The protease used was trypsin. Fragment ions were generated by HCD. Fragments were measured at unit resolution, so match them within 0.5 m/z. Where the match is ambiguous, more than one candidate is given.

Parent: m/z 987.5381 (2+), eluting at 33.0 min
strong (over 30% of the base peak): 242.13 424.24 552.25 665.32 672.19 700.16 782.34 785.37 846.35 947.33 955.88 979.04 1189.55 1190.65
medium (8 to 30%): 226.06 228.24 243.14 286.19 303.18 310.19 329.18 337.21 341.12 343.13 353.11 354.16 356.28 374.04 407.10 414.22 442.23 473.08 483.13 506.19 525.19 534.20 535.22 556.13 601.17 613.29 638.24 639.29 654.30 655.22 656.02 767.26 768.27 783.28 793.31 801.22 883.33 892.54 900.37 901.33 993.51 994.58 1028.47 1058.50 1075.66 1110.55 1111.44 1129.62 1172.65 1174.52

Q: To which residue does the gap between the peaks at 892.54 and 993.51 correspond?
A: The gap equals 100.97 and corresponds to threonine (T), which has a residue mass of 101.05.

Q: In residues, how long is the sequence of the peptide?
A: Peptide length = 17 residues.

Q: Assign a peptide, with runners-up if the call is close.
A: TALQNKEPVTVQIQNYK - secure

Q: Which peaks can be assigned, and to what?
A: 310.19 y_2, 424.24 y_3, 552.25 y_4, 665.32 y_5, 793.31 y_6, 892.54 y_7, 993.51 y_8, 1189.55 y_10, 286.19 b_3, 414.22 b_4, 785.37 b_7, 534.20 y_4-H2O, 535.22 y_4-NH3, 1172.65 y_10-NH3, 638.24 b_6-H2O, 994.58 y_8+i, 1190.65 y_10+i

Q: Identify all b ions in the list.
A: b3, b4 and b7.

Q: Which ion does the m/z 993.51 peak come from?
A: m/z 993.51 is due to y_8, that is, the last 8 residues (TVQIQNYK), charge 1+.

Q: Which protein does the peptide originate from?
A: Blue-light photoreceptor (pfyP, O34627), residues 80 to 96.

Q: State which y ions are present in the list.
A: y2, y3, y4, y5, y6, y7, y8 and y10.